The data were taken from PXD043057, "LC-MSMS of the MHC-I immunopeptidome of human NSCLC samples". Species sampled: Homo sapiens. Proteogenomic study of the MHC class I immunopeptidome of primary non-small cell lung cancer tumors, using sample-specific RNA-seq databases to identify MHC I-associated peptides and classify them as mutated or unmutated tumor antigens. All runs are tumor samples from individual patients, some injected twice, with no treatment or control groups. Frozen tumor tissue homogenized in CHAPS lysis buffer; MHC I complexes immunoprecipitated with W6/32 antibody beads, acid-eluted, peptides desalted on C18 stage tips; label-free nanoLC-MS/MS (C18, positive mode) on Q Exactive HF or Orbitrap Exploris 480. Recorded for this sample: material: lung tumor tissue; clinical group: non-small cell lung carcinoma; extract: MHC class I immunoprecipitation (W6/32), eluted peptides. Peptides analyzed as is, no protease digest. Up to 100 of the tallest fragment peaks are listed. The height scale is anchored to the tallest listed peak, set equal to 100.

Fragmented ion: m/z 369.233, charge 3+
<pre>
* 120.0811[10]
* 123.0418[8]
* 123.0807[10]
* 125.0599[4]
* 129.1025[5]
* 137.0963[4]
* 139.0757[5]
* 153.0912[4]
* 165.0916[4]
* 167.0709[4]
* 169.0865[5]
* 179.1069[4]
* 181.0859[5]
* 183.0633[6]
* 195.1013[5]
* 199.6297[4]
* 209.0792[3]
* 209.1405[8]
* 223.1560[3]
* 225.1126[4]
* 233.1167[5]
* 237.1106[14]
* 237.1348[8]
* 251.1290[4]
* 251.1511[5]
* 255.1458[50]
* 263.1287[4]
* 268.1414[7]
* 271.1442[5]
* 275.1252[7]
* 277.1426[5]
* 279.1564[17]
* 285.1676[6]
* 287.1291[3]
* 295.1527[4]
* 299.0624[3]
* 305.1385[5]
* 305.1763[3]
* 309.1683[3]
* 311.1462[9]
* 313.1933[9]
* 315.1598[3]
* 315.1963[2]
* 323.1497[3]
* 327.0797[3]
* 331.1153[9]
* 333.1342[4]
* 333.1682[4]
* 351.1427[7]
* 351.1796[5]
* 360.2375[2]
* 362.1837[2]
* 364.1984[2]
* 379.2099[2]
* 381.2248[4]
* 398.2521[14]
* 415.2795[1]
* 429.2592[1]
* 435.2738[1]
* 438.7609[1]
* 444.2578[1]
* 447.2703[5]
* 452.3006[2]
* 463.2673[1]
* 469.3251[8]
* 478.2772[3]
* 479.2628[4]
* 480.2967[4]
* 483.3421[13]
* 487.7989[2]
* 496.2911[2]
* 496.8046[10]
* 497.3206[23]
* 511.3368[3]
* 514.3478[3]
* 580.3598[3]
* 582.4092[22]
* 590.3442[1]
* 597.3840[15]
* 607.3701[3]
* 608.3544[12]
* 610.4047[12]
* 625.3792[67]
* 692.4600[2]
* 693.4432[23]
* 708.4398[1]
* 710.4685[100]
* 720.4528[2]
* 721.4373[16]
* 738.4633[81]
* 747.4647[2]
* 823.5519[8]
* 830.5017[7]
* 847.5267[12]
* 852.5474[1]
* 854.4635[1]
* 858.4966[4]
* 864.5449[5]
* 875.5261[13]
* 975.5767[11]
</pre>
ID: IQRLVQIHV
Reliability: confident, 99%
Close rivals: n/a
PTMs: none
Theoretical neutral mass: 1104.6768 Da
Bond coverage: 7 of 8
From protein: Deoxynucleoside triphosphate triphosphohydrolase SAMHD1 (SAMHD1, Q9Y3Z3)
Residues: 104-112
Organism: Homo sapiens
Observed mass: 1104.677 Da
Order not shown by the fragments: H8-V9
Assignments: 199.63 = b3++, 237.13 = y2-H2O+, 255.15 = y2+, 379.21 = internal QIH, 381.22 = b3-NH3+, 398.25 = b3+, 478.28 = y4-H2O+, 479.26 = y4-NH3+, 483.34 = a4+, 496.29 = y4+, 496.80 = y8++, 497.32 = internal QRLV, 511.34 = b4+, 582.41 = a5+, 610.40 = b5+, 708.44 = y6+, 710.47 = a6+, 720.45 = b6-H2O+, 721.44 = b6-NH3+, 738.46 = b6+, 864.54 = y7+, 975.58 = y8-NH3+